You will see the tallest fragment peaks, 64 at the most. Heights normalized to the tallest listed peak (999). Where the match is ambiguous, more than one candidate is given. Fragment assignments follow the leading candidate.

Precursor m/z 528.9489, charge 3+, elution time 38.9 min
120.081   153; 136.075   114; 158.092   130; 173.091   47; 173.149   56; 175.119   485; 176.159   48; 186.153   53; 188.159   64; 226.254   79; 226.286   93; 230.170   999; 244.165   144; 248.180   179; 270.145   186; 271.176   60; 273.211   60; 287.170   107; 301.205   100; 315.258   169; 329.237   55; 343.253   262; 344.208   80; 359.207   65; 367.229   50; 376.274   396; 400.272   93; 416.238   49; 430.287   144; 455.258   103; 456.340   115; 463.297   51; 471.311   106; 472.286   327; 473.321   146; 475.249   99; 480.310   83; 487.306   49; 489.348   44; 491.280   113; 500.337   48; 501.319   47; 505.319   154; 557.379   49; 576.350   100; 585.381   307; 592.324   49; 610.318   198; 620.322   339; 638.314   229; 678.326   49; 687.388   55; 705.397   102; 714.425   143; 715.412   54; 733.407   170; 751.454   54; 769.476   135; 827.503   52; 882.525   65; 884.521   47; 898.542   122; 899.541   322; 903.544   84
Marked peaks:
| m/z | ion |
|---|---|
| 376.27 | y1 |
| 505.32 | y2 |
| 576.35 | y3 |
| 705.40 | y4 |
| 491.28 | b2 |
| 620.32 | b3 |
| 733.41 | b4 |
| 487.31 | y2-H2O |
| 687.39 | y4-H2O |
| 592.32 | a3 |
| 120.08 | Imm-F |
| 230.17 | cleaved tag |
Plausible peptides:
* [+229.1629]-NFELM[+15.9949]EAEK[+229.1629] 99%
Modified residues: a TMT 6/10/11-plex tag on the N-terminus, oxidation on M5 and a TMT 6/10/11-plex tag on K9 | Chemical formula: C64[13C]8H115N13[15N]2O22S | Theoretical neutral mass: 1583.8271 Da | Explained intensity: 31% | Backbone bonds with an ion: 7 of 8 | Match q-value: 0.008 | Protein: Erlin-1 (ERLIN1, O75477) | Organism: Homo sapiens | Precursor neutral mass: 1583.825 Da | Stretches of unproven order: N1-F2

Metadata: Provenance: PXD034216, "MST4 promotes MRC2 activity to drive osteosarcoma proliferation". Origin (species): Homo sapiens. Proteins were subjected to digestion with trypsin. The measurements used Orbitrap Fusion as the mass spectrometer and HCD for fragmentation.